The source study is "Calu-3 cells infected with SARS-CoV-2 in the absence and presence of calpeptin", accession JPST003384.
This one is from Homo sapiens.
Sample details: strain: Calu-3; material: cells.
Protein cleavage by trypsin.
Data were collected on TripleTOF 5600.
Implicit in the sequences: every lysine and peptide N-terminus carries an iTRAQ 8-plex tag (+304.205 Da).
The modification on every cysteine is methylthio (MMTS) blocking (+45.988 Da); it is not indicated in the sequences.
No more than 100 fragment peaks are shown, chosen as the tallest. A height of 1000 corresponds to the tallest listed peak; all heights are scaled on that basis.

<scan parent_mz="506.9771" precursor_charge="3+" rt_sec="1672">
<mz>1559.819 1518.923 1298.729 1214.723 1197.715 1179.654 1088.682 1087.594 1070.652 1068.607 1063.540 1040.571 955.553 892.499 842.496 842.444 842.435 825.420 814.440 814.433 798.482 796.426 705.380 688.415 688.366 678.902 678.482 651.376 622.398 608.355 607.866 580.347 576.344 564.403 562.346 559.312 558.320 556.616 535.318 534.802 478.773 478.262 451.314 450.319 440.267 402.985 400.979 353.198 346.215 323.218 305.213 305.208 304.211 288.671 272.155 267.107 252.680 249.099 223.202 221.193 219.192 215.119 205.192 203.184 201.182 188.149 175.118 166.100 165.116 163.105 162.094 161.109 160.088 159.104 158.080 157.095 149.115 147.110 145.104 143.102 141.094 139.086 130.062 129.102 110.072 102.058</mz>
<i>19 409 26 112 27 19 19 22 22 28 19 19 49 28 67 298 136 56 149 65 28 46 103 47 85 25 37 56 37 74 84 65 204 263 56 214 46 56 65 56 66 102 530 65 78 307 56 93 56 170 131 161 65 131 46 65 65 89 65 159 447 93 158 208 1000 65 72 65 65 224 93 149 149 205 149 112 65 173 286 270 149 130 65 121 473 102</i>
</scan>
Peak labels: 451.314 y1 +K | 564.403 y2 +L | 576.344 b2 +RD | 288.671 b2(2+) | 705.380 b3 +E | 353.198 b3(2+) | 842.444 b4 +H | 478.262 b5(2+) +L | 1068.607 b6 +L | 534.802 b6(2+) | 558.320 b2-H2O | 559.312 b2-NH3 | 688.366 b3-NH3 | 825.420 b4-NH3 | 814.440 a4 | 1518.923 precursor | 110.072 H immonium | 305.213 intact tag
Call: RDEHLLK - good, 95%
Modified residues: only the fixed ones; Formula: C53[13C]14H115N19[15N]2O18; Precursor mass error: -2.9 ppm; Intensity explained: 31%; Backbone bonds with an ion: 5 of 6; Order not shown by the fragments: R1-D2